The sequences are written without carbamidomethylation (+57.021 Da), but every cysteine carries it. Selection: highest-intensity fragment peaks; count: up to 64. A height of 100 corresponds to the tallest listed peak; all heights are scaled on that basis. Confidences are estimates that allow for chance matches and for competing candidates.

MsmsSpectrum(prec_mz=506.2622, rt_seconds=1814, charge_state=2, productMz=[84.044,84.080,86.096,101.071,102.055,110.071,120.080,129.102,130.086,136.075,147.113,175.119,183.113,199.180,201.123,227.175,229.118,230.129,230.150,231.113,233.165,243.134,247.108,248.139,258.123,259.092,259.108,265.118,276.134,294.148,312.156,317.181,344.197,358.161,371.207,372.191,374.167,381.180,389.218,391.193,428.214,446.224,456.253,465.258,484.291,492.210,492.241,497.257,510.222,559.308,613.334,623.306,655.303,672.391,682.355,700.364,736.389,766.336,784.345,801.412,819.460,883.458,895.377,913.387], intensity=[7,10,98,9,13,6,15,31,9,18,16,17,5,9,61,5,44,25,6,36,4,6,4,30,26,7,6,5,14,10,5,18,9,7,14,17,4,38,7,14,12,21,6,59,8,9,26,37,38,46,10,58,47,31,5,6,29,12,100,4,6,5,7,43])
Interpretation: QFILESM(ox)K
Match confidence: 99%
Monoisotopic mass: 1010.5107 Da; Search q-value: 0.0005; Residues whose order the peaks leave open: none
Assigned peaks: imm(E-H2O) (84.044), imm(K-NH3) (84.080), imm(L/I) (86.096), a1 (101.071), imm(E) (102.055), imm(F) (120.080), y1-H2O (129.102), y1-NH3 (130.086), y1 (147.113), y2-CH4SO (230.150), a2 (248.139), b2-H2O (258.123), b2-NH3 (259.108), b2 (276.134), y2 (294.148), y5 2+ (312.156), y3-CH4SO (317.181), b3-H2O (371.207), b3-NH3 (372.191), y3 (381.180), b3 (389.218), y4-CH4SO (446.224), b4-H2O (484.291), y4-H2O (492.210), prec-H2O 2+ (497.257), y4 (510.222), y5-CH4SO (559.308), b5-H2O (613.334), y5 (623.306), y6-CH4SO (672.391), b6-H2O (700.364), y6 (736.389), b7-CH4SO (801.412), y7-CH4SO (819.460), y7 (883.458)

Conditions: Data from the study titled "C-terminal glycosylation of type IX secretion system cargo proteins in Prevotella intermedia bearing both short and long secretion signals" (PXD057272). Organism(s): Prevotella intermedia ATCC 25611 = DSM 20706. Conditions of this sample: strain: ATCC 25611; medium: brain-heart infusion and tryptic soy broth with hemin, vitamin K and cysteine; time: 24 h growth. The protease here was trypsin. The mass spectrometer used for acquisition was Orbitrap Fusion Lumos.